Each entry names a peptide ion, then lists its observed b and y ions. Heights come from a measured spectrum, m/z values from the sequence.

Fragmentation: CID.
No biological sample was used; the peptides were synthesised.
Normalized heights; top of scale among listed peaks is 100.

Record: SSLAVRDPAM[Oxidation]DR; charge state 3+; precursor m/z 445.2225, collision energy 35
[175.07,11][b2]  [175.12,11][y1]  [219.09,1][y3++]  [254.61,1][y4++]  [288.16,7][b3]  [290.15,1][y2]
[303.14,4][y5++]  [359.19,10][b4]  [360.65,3][y6++]  [365.20,3][b7++]  [413.72,2][b8++]  [437.18,10][y3]
[438.70,8][y7++]  [458.26,1][b5]  [488.24,50][y8++]  [508.22,1][y4]  [522.76,1][b10++]  [523.76,67][y9++]
[580.27,100][b11++]  [580.30,100][y10++]  [605.27,5][y5]  [614.36,1][b6]  [623.81,6][y11++]  [720.30,1][y6]
[729.39,1][b7]  [876.40,1][y7]  [897.48,1][b9]

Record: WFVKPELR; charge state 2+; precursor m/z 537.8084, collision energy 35
[175.12,5][y1]  [257.65,1][y4++]  [281.16,1][b4++]  [288.20,80][y2]  [321.70,3][y5++]  [329.69,1][b5++]
[334.15,52][b2]  [371.23,9][y6++]  [394.21,1][b6++]  [417.25,3][y3]  [433.22,21][b3]  [444.77,26][y7++]
[514.30,96][y4]  [561.32,3][b4]  [642.39,54][y5]  [658.37,1][b5]  [741.46,100][y6]  [787.41,67][b6]
[888.53,6][y7]  [900.50,7][b7]

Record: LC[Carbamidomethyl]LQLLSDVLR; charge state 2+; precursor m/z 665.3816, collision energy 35
[274.12,32][b2]  [288.20,11][y2]  [387.21,29][b3]  [387.27,29][y3]  [408.25,1][y7++]  [472.28,1][y8++]
[502.30,32][y4]  [515.26,20][b4]  [528.82,5][y9++]  [589.33,100][y5]  [608.84,15][y10++]  [628.35,43][b5]
[702.41,81][y6]  [741.43,48][b6]  [815.50,56][y7]  [828.46,10][b7]  [943.49,55][b8]  [943.56,55][y8]
[1042.56,10][b9]  [1056.64,71][y9]  [1155.64,14][b10]  [1216.67,1][y10]

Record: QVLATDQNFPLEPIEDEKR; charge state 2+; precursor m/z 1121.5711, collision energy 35
[341.22,1][b3]  [412.26,1][b4]  [432.26,9][y3]  [513.30,1][b5]  [547.28,6][y4]  [613.32,1][y10++]
[628.33,4][b6]  [676.33,6][y5]  [686.86,1][y11++]  [743.88,1][y12++]  [756.39,1][b7]  [789.41,1][y6]
[807.91,29][y13++]  [865.42,2][y14++]  [870.43,3][b8]  [886.46,91][y7]  [915.95,6][y15++]  [951.47,7][y16++]
[1008.01,18][y17++]  [1015.51,17][y8]  [1017.50,9][b9]  [1034.52,1][b18++]  [1057.54,3][y18++]  [1114.55,1][b10]
[1128.59,3][y9]  [1225.64,100][y10]  [1227.64,4][b11]  [1356.68,9][b12]  [1372.71,21][y11]  [1453.73,1][b13]
[1486.75,10][y12]  [1566.82,1][b14]  [1614.81,16][y13]  [1695.86,2][b15]  [1729.84,5][y14]  [1810.89,1][b16]
[1830.89,4][y15]  [1901.92,2][y16]  [1939.93,1][b17]

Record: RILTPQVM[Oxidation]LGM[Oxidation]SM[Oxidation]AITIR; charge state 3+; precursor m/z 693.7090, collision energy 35
[270.19,1][b2]  [287.19,1][y5++]  [288.20,5][y2]  [355.22,2][b6++]  [360.71,1][y6++]  [383.28,5][b3]
[389.25,52][y3]  [404.76,4][b7++]  [477.74,3][y8++]  [478.27,15][b8++]  [484.32,15][b4]  [502.33,9][y4]
[506.25,7][y9++]  [534.82,20][b9++]  [562.79,7][y10++]  [563.33,18][b10++]  [573.37,10][y5]  [581.38,2][b5]
[636.31,25][y11++]  [636.84,25][b11++]  [685.85,13][y12++]  [709.44,8][b6]  [720.41,5][y6]  [749.87,1][y13++]
[753.88,9][b13++]  [789.40,22][b14++]  [798.40,25][y14++]  [807.44,9][y7]  [808.50,14][b7]  [845.94,100][b15++]
[848.93,10][y15++]  [896.46,17][b16++]  [905.47,1][y16++]  [953.00,33][b17++]  [954.47,21][y8]  [955.54,12][b8]
[1011.50,18][y9]  [1068.62,4][b9]  [1124.58,6][y10]  [1125.64,6][b10]  [1271.62,2][y11]  [1272.68,2][b11]
[1359.71,1][b12]  [1370.68,1][y12]  [1506.75,1][b13]

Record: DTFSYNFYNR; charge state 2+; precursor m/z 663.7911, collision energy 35
[217.08,6][b2]  [289.16,18][y2]  [357.17,1][y5++]  [364.15,7][b3]  [438.70,4][y6++]  [451.18,22][b4]
[452.23,57][y3]  [482.22,1][y7++]  [555.75,100][y8++]  [599.29,44][y4]  [606.28,4][y9++]  [614.25,11][b5]
[713.34,83][y5]  [728.29,10][b6]  [875.36,16][b7]  [876.40,59][y6]  [963.43,73][y7]  [1038.42,7][b8]
[1110.50,16][y8]  [1152.46,3][b9]

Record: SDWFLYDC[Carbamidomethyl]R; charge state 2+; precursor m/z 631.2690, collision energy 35
[203.07,1][b2]  [307.12,1][y4++]  [335.15,10][y2]  [363.67,1][y5++]  [389.15,15][b3]  [437.20,1][y6++]
[450.18,23][y3]  [530.24,35][y7++]  [536.21,23][b4]  [587.75,10][y8++]  [613.24,100][y4]  [649.30,29][b5]
[726.32,41][y5]  [812.36,17][b6]  [873.39,35][y6]  [927.39,6][b7]  [1059.47,5][y7]  [1087.42,3][b8]

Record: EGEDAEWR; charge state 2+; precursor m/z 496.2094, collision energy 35
[175.12,26][y1]  [187.07,3][b2]  [281.14,1][y4++]  [316.11,6][b3]  [361.20,100][y2]  [403.18,6][y6++]
[431.14,4][b4]  [490.24,69][y3]  [502.18,1][b5]  [561.28,28][y4]  [631.22,5][b6]  [676.30,21][y5]
[805.35,3][y6]  [817.30,8][b7]  [862.37,36][y7]

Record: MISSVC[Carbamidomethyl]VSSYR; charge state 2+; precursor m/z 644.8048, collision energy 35
[245.13,16][b2]  [306.16,1][y5++]  [332.16,6][b3]  [338.18,7][y2]  [386.18,2][y6++]  [419.20,3][b4]
[425.21,20][y3]  [435.71,3][y7++]  [479.23,1][y8++]  [512.25,35][y4]  [518.26,16][b5]  [522.74,21][y9++]
[579.28,6][y10++]  [611.31,15][y5]  [678.29,4][b6]  [771.35,94][y6]  [777.36,8][b7]  [864.40,8][b8]
[870.41,16][y7]  [951.43,2][b9]  [957.45,20][y8]  [1044.48,100][y9]  [1114.49,1][b10]  [1157.56,3][y10]